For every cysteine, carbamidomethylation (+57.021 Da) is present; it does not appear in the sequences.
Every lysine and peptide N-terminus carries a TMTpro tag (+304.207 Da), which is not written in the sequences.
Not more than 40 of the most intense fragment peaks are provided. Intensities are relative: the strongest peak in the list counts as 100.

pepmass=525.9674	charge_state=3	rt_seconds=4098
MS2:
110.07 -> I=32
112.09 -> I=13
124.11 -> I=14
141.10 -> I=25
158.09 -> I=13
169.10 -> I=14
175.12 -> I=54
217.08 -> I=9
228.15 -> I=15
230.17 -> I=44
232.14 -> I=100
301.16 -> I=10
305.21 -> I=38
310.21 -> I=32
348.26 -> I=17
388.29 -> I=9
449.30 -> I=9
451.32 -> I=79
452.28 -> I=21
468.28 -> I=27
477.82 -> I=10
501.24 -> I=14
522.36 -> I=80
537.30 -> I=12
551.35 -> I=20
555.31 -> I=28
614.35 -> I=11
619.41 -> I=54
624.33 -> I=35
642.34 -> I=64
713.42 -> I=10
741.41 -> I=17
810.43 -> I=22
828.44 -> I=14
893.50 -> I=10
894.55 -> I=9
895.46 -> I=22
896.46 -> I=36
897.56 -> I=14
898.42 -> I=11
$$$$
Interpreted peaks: 141.10 -> internal PA-CO | 169.10 -> internal PA | 217.08 -> internal SE | 305.21 -> whole tag | 310.21 -> y3^2 | 451.32 -> y1 | 468.28 -> b1 | 522.36 -> y2 | 537.30 -> b2-H2O | 555.31 -> b2 | 614.35 -> a3 | 619.41 -> y3 | 624.33 -> b3-H2O | 642.34 -> b3 | 713.42 -> a4 | 741.41 -> b4 | 810.43 -> b5-H2O | 828.44 -> b5
Hits:
* YSSVSEPAK: secure
PTMs: only the fixed ones
Molecular formula: C58[13C]14H116N12[15N]4O22
Calculated monoisotopic mass: 1574.8801 Da
Mass error: +0.2 ppm
Matched intensity: 53%
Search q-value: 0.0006
From protein: Phospholipase A-2-activating protein (PLAA, Q9Y263)
Neutral mass: 1574.880 Da

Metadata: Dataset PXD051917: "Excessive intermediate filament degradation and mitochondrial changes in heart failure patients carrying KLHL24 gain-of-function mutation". This one is from Homo sapiens. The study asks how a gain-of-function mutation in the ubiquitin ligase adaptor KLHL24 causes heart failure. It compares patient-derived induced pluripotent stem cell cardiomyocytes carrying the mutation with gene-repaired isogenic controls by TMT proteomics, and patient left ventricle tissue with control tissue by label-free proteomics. Proteins were digested with trypsin. Fragmentation was carried out by HCD, with Orbitrap Exploris 480 as the instrument.